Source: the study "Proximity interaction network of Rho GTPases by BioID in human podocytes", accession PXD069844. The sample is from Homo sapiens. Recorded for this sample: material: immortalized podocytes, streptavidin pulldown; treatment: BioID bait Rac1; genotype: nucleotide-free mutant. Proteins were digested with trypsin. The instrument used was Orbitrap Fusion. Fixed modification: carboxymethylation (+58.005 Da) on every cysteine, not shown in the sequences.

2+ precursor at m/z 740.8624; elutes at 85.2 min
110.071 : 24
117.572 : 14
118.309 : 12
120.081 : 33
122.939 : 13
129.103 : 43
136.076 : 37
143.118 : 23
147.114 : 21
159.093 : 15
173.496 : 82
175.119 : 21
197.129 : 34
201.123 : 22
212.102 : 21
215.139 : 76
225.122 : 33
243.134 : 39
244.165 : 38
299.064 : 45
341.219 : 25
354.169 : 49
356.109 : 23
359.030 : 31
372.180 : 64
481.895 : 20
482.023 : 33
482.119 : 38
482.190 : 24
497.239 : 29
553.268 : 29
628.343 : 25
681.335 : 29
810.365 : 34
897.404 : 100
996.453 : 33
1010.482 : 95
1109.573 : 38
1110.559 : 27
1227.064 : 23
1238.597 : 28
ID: ELEVLSEQYS(+27.99)QK
P(correct): 0.85
Other candidates: something else 0.15
Formula: C64H101N15O25
Theoretical neutral mass: 1479.7093 Da
Explained intensity: 53%
Bond coverage: 8 of 11
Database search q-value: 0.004
Species: Homo sapiens
Residues the ladder does not order: E1-L2, Y9-Q11
Fragment assignments:
110.071 : 24 none
117.572 : 14 none
118.309 : 12 none
120.081 : 33 none
122.939 : 13 none
129.103 : 43 y1-H2O
136.076 : 37 immonium Y
143.118 : 23 none
147.114 : 21 y1
159.093 : 15 none
173.496 : 82 none
175.119 : 21 none
197.129 : 34 none
201.123 : 22 int LS
212.102 : 21 none
215.139 : 76 a2
225.122 : 33 b2-H2O
243.134 : 39 b2
244.165 : 38 none
299.064 : 45 none
341.219 : 25 none
354.169 : 49 b3-H2O
356.109 : 23 none
359.030 : 31 none
372.180 : 64 b3
481.895 : 20 none
482.023 : 33 none
482.119 : 38 none
482.190 : 24 none
497.239 : 29 y8-NH3^2+
553.268 : 29 y4
628.343 : 25 none
681.335 : 29 y5
810.365 : 34 y6
897.404 : 100 y7
996.453 : 33 none
1010.482 : 95 y8
1109.573 : 38 y9
1110.559 : 27 none
1227.064 : 23 none
1238.597 : 28 y10